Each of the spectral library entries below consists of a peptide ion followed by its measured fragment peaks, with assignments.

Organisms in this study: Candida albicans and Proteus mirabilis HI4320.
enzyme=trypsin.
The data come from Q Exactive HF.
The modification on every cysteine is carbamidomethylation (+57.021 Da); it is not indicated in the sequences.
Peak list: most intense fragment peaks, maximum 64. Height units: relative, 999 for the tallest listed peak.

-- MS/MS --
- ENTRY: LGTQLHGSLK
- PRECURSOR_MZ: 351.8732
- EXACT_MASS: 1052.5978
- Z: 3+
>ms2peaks
120.081 <147>
121.612 <77>
129.102 <965> [y1-H2O+]
130.086 <896> [y1-NH3+]
131.081 <356>
141.066 <660>
143.118 <212> [a2+]
145.097 <153>
147.112 <999> [y1+]
158.092 <271>
159.076 <135>
171.112 <164> [b2+]
175.119 <246>
187.144 <231>
195.089 <455>
197.128 <138>
199.179 <94>
202.182 <72>
216.511 <99>
216.530 <123>
223.156 <87>
230.113 <157>
234.098 <86>
240.133 <152>
241.130 <163>
251.150 <287>
260.197 <122> [y2+]
264.108 <144> [HGS-H2O internal]
269.124 <456> [GTQ-H2O internal]
275.949 <70>
282.119 <346> [HGS internal]
287.134 <159> [GTQ internal]
302.800 <152>
308.173 <130> [LHG internal]
310.112 <73>
337.189 <69>
347.230 <149> [y3+]
353.704 <70>
362.181 <146>
367.209 <80>
377.194 <234>
379.211 <101> [QLH internal]
383.219 <91> [y7-NH3++]
386.240 <158> [y4-H2O+]
395.204 <301> [LHGS internal]
404.249 <920> [y4+]
417.243 <127>
488.222 <76>
490.275 <101>
491.271 <109>
506.234 <172>
509.286 <128>
523.297 <226> [y5-H2O+]
530.329 <187>
541.309 <828> [y5+]
654.391 <368> [y6+]
663.325 <93>
Estimated confidence: 0.99

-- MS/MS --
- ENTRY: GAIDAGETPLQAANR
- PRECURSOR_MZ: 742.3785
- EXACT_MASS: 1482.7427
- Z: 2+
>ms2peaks
120.081 <74>
129.065 <70> [b2+]
129.102 <101>
130.086 <91>
136.075 <135>
147.112 <69>
155.081 <75>
157.133 <71>
159.076 <94> [DA-CO internal]
175.119 <311> [y1+]
186.086 <59> [AN internal]
187.071 <203> [DA internal]
200.101 <63> [QA internal]
201.123 <83> [ID-CO internal]
213.085 <79>
229.117 <260> [ID internal]
242.149 <119> [b3+]
244.093 <349> [DAG internal]
255.132 <56>
258.107 <117> [AGE internal]
268.164 <52>
270.108 <57> [GET-H2O internal]
272.135 <53> [y2-NH3+]
287.136 <52>
288.118 <72> [GET internal]
297.117 <62>
300.155 <78> [AID internal]
315.129 <273>
339.202 <115> [PLQ internal]
357.176 <119> [b4+]
360.199 <77> [y3+]
372.151 <90>
373.134 <51> [DAGE internal]
412.140 <54>
431.235 <175> [y4+]
542.256 <58>
559.290 <107> [y5+]
672.377 <73> [y6+]
769.428 <999> [y7+]
826.442 <135>
827.460 <72>
870.474 <452> [y8+]
999.513 <137> [y9+]
1056.540 <539> [y10+]
1127.572 <189> [y11+]
1242.599 <245> [y12+]
Estimated confidence: 0.99

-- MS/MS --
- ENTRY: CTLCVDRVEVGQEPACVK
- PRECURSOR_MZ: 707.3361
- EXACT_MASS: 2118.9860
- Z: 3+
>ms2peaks
125.071 <81>
129.103 <151> [y1-H2O+]
130.087 <103> [y1-NH3+]
133.043 <284> [a1+]
136.076 <999>
141.102 <58>
143.082 <58>
143.118 <47>
147.113 <166> [y1+]
153.066 <110>
161.039 <52>
169.097 <55>
171.077 <159>
175.119 <170>
186.088 <61>
186.124 <54>
189.069 <200>
204.136 <104>
215.139 <109>
216.098 <83>
232.112 <118>
234.091 <241> [a2+]
238.118 <94>
243.134 <51>
244.073 <137> [b2-H2O+]
246.182 <109> [y2+]
249.160 <739>
262.086 <181> [b2+]
277.156 <129>
292.129 <165>
317.218 <154>
321.156 <66>
329.128 <190> [PAC internal]
338.183 <106>
345.144 <107>
357.165 <100> [b3-H2O+]
363.203 <77>
375.170 <63> [b3+]
391.197 <129>
406.213 <169> [y3+]
428.196 <53> [PACV internal]
437.253 <123>
476.288 <49>
477.248 <59> [y4+]
566.294 <95>
574.303 <429> [y5+]
677.327 <46>
685.332 <67> [y6-H2O+]
694.356 <265>
745.375 <51>
759.357 <90>
793.422 <252>
872.437 <45>
873.413 <60> [y15++]
888.436 <104> [y8+]
922.458 <121>
1036.509 <163>
1037.492 <104>
1120.524 <49>
1133.506 <50> [b9+]
1137.558 <385>
1139.537 <48>
1172.522 <76>
1285.628 <55>
Estimated confidence: 0.99

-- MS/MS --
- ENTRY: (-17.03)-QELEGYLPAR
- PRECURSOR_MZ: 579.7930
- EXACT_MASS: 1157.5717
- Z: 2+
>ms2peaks
120.081 <514>
129.103 <313>
136.076 <482> [immonium Y]
141.103 <617>
147.112 <221>
147.656 <178>
169.097 <594>
175.119 <999> [y1+]
178.352 <219>
182.045 <271>
183.150 <551>
185.129 <200>
188.621 <184>
215.138 <216>
217.306 <223>
217.325 <312>
243.136 <252>
250.492 <195>
263.070 <412>
272.169 <253>
302.840 <347>
312.758 <219>
326.182 <547> [y3-NH3+]
334.105 <240>
343.209 <747> [y3+]
456.290 <399> [y4+]
600.382 <412>
619.354 <236> [y5+]
676.383 <902> [y6+]
713.469 <465>
805.419 <231> [y7+]
812.714 <224>
876.492 <496>
Estimated confidence: 0.99